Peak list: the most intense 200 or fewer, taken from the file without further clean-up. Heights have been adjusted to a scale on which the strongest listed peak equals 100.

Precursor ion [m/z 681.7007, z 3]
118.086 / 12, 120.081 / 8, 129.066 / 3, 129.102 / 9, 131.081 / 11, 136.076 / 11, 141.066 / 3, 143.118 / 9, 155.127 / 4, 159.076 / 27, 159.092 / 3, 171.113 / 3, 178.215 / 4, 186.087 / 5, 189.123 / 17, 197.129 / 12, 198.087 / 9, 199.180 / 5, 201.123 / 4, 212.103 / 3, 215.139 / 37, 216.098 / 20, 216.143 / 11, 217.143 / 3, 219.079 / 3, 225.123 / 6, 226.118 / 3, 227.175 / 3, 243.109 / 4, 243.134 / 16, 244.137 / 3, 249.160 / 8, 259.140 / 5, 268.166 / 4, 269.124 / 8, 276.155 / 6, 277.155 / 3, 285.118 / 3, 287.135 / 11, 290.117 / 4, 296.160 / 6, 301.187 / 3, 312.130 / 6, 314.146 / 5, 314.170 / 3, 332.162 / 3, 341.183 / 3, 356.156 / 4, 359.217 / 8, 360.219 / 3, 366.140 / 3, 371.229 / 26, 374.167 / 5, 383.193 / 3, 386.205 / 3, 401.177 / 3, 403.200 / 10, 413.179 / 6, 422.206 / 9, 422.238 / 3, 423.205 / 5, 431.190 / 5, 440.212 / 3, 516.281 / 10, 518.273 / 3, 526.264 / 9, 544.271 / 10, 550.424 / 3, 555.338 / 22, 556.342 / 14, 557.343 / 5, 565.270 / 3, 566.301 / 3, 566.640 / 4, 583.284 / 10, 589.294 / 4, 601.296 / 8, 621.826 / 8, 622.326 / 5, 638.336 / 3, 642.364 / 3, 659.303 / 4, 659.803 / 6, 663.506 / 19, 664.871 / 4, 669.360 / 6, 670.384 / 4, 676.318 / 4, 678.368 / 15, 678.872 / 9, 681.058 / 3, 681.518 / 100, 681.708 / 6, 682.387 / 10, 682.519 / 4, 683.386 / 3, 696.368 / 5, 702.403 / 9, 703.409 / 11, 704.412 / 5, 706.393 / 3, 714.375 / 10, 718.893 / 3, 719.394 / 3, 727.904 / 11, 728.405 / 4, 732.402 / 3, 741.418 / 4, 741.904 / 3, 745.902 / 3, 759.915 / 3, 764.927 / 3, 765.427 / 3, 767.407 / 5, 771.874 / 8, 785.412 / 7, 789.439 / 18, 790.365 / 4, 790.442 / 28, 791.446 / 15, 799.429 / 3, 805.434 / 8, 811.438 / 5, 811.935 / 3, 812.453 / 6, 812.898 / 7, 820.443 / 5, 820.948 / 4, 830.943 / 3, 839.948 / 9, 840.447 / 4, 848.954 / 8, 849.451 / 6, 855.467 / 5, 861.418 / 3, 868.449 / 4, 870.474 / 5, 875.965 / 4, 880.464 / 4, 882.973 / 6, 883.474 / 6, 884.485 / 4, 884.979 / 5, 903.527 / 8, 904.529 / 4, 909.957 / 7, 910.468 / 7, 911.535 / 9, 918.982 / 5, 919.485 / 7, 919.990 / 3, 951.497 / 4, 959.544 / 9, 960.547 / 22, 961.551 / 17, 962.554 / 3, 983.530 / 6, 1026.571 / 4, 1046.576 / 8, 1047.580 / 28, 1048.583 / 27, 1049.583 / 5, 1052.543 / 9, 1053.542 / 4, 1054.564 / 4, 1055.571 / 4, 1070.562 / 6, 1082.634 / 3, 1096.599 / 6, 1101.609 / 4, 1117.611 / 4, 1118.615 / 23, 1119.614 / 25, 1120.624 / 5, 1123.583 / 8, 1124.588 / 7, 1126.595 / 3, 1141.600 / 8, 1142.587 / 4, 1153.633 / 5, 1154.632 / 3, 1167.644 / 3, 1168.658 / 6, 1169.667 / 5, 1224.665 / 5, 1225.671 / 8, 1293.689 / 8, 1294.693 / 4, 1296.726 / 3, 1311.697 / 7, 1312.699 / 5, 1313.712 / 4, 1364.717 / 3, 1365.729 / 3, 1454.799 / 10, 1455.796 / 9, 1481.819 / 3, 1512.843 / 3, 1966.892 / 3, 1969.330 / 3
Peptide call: TGGASGLGLATAERLVGQGASAV
Est. probability: 0.99
Other candidates: none found
Modified residues: none
Molecular formula: C85H147N27O31
Theoretical neutral mass: 2042.0756 Da
Precursor error: +2.3 ppm
Explained intensity: 29%
Cleavages seen: 17 of 22
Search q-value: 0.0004
From protein: 3-hydroxyacyl-CoA dehydrogenase type-2 (HSD17B10, Q99714)
Taxon: Homo sapiens
Residues whose order the peaks leave open: T1-G2, T11-R14, G17-Q18
Fragment assignments: b2 159.076, b3 216.098, y2 189.123, b15²⁺ 678.368, y1 118.086, a2 131.081, b16²⁺ 727.904, b4 287.135, a7 516.281, b16 1454.799, b8-H2O 583.284, b7 544.271, b9 714.375, b7-H2O 526.264, b19-H2O²⁺ 839.948, b15²⁺+i 678.872, b3-H2O 198.087, b16+i 1455.796, b4-H2O 269.124, b8 601.296, b19²⁺ 848.954, b14²⁺ 621.826, b21-H2O²⁺+i 919.485, b10 785.412, y14-H2O 1311.697, y3 276.155, b6-H2O 413.179, b15-H2O²⁺ 669.360, b19²⁺+i 849.451, b9-H2O 696.368, b18-H2O²⁺ 811.438, a4 259.140, internal-GQGA 314.146, b14²⁺+i 622.326, b6 431.190, internal-GGA 186.087, b21-H2O²⁺ 918.982, y14-H2O+i 1312.699, b5 374.167, b10-H2O 767.407, b18²⁺ 820.443, y19-NH3²⁺ 870.474, y7 589.294, internal-GQG 243.109, b5-H2O 356.156, b18²⁺+i 820.948, b11-H2O 868.449, b20-NH3²⁺ 875.965, b19-H2O²⁺+i 840.447, b16²⁺+i 728.405, y14-H2O+2i 1313.712, b2-H2O 141.066, y2-H2O 171.113, b16-H2O²⁺ 718.893, y16-H2O 1481.819, b18-H2O²⁺+i 811.935, y16-NH3²⁺ 741.904, y5-H2O 386.205, b21-H2O²⁺+2i 919.990, b16-H2O²⁺+i 719.394

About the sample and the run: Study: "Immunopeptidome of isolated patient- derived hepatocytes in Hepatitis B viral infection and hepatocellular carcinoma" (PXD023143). Source species: Homo sapiens. Experimental condition: extract: HLA-I bound peptides (immunoprecipitation). Measurement was carried out with no protease digestion. The instrument was Orbitrap Fusion Lumos, and the fragmentation method was HCD.